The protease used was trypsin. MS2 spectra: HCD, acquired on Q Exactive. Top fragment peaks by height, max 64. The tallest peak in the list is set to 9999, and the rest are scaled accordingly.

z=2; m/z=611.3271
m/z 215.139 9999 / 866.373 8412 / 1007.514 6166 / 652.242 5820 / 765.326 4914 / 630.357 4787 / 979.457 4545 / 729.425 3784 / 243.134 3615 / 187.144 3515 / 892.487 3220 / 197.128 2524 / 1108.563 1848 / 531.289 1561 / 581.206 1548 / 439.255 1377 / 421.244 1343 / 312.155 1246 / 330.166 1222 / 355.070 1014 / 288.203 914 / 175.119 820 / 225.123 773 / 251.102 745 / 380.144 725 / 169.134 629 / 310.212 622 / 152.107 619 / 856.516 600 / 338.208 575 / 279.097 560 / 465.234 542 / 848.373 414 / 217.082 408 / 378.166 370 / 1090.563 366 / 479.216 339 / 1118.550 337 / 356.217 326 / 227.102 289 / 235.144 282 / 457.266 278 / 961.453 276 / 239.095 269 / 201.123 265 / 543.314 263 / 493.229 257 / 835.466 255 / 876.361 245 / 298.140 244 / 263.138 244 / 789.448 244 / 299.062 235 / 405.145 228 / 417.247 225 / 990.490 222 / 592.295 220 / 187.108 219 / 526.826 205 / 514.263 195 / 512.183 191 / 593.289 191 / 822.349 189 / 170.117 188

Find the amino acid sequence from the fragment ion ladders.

Converting the precursor at m/z 611.3271 (2+) to neutral mass gives 1220.640 Da.

Start at 19.018 (water plus a proton) and follow the y series from the C-terminus:
y1 175.119: +156.101 = R
y2 288.203: +113.084 = L/I
y3 417.247: +129.044 = E
y4 531.289: +114.042 = N
y5 630.357: +99.068 = V
y6 729.425: +99.068 = V
y7 892.487: +163.062 = Y
y8 1007.514: +115.027 = D
y9 1108.563: +101.049 = T
Remainder from the last y ion to MH+: 113.08 = L/I

The b ions, taken from the N-terminus, build up from a proton (1.007):
b2 215.139: +214.132 = tentatively L/I + T, order unknown
b3 330.166: +115.027 = D
b4 493.229: +163.063 = Y
b5 592.295: +99.066 = V

Result: LTDYVVNELR, 1220.640 Da (calculated). The steps do not tell L from I, so the letters chosen there are not shown by the ladders.

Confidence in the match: secure
Peak assignments:
y1	175.119
a2	187.144
b2-H2O	197.128
b2	215.139
internal TD	217.082
internal EL-H2O	225.123
internal YV-CO	235.144
internal EL	243.134
internal DY-CO	251.102
internal YV	263.138
internal DY	279.097
y2	288.203
b3-H2O	312.155
b3	330.166
internal DYV	378.166
internal TDY	380.144
y3	417.247
a4	465.234
internal TDYV	479.216
b4	493.229
y4-NH3	514.263
y4	531.289
b5	592.295
y5	630.357
y6	729.425
y7	892.487
y8-NH3	990.490
y8	1007.514
y9	1108.563